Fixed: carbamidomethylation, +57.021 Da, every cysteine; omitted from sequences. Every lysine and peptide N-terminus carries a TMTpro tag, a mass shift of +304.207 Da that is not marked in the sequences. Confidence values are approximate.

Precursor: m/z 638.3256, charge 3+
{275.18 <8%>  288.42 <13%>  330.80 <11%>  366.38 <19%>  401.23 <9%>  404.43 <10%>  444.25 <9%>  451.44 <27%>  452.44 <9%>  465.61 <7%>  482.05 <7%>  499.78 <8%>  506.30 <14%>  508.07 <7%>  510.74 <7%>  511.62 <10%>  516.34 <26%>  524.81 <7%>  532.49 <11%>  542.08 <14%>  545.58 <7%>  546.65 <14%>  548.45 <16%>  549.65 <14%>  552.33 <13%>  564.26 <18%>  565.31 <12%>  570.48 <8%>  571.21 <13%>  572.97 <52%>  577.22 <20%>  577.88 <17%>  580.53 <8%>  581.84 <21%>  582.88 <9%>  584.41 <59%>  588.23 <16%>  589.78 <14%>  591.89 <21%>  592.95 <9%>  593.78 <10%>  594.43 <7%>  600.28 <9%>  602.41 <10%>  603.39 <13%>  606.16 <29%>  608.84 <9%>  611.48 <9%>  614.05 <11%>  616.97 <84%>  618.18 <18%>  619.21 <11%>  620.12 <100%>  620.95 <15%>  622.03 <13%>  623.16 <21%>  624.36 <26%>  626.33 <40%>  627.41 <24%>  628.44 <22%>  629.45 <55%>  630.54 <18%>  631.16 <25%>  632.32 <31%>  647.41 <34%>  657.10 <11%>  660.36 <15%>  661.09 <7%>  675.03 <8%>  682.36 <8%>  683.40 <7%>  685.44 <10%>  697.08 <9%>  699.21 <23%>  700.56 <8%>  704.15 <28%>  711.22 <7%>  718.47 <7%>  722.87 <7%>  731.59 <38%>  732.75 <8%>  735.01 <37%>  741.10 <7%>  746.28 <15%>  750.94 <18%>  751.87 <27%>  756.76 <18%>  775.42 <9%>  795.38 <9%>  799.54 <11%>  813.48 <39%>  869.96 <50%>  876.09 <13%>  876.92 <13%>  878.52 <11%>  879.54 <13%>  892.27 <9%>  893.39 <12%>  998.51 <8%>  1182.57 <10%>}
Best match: VQQACEM(ox)VMDILR 0.99
PTMs: oxidation on M7; Elemental formula: C73[13C]7H138N20[15N]2O25S3; Calculated monoisotopic mass: 1911.9541 Da; Mass error: +0.4 ppm; Matched intensity: 21%; Cleavages seen: 11 of 12; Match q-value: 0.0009; Protein: Far upstream element-binding protein 2 (KHSRP, Q92945); Protein positions: 292-304; Precursor neutral mass: 1911.955 Da; Stretches of unproven order: C5-E6
Peak labels:
288.42: y2
401.23: y3
404.43: b1
510.74: b6 2+
516.34: y4
532.49: b2
584.41: b7 2+
591.89: y9 2+
647.41: y5
660.36: b3
682.36: y11-H2O 2+
731.59: b4
732.75: b4 isotope
813.48: b11 2+
869.96: b12 2+
893.39: y7
1182.57: y9

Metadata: The specimen is from Homo sapiens. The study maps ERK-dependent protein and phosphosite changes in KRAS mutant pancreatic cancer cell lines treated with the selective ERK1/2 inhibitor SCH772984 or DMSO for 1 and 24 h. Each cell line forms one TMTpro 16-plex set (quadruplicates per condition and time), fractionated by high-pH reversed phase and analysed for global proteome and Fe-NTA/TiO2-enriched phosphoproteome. Sample conditions: material: cultured cells; health: pancreatic ductal adenocarcinoma (KRAS mutant); extract: total peptides (global proteome); multiplexed conditions: SCH772984 1 uM vs vehicle (DMSO), 1 h and 24 h; fraction: 15. Proteolytic enzyme: trypsin. Fragment spectra were generated by CID and measured on Orbitrap Fusion Lumos. Fragment m/z values are accurate only to about 0.5.